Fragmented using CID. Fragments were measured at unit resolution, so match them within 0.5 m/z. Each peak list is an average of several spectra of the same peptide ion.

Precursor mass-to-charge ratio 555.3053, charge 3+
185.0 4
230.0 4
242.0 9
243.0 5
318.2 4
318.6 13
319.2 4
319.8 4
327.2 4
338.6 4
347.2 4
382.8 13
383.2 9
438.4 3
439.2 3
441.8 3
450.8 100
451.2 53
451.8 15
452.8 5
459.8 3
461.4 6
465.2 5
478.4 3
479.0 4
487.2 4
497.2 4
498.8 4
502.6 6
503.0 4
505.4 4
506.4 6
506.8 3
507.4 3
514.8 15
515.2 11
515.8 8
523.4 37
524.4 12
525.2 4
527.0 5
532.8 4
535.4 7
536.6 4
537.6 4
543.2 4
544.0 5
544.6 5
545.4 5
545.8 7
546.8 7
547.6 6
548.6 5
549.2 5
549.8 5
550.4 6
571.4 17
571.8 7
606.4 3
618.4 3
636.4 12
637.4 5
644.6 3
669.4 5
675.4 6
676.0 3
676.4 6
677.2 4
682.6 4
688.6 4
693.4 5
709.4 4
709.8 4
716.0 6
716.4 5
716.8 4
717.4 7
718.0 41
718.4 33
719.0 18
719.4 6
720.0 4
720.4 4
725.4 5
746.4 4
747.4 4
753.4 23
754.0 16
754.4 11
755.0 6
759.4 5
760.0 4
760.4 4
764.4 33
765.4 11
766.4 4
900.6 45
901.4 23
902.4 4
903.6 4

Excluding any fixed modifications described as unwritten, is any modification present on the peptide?
No, none to report.

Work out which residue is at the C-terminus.
Lysine (K).

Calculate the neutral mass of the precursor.
With 1.00728 as the proton mass, (m/z − 1.00728) × 3 = 1662.894 Da.

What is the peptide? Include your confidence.
SAAPPVLQPQDVQVSK (very high, 99%)

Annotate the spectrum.
461.4,y4
675.4,y6
900.6,y8
450.8,y8++
514.8,y9++
571.4,y10++
718.0,y13++
753.4,y14++
327.2,b4
523.4,b6
636.4,b7
764.4,b8
382.8,b8++
524.4,b6 isotope
637.4,b7 isotope
765.4,b8 isotope
901.4,y8 isotope

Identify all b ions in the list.
b4, b6, b7 and b8.

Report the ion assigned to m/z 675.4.
m/z 675.4 represents y6, namely the last 6 residues (DVQVSK), charge 1+.

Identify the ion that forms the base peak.
What appears at m/z 450.8 is y8++, namely the last 8 residues (PQDVQVSK), charge 2+.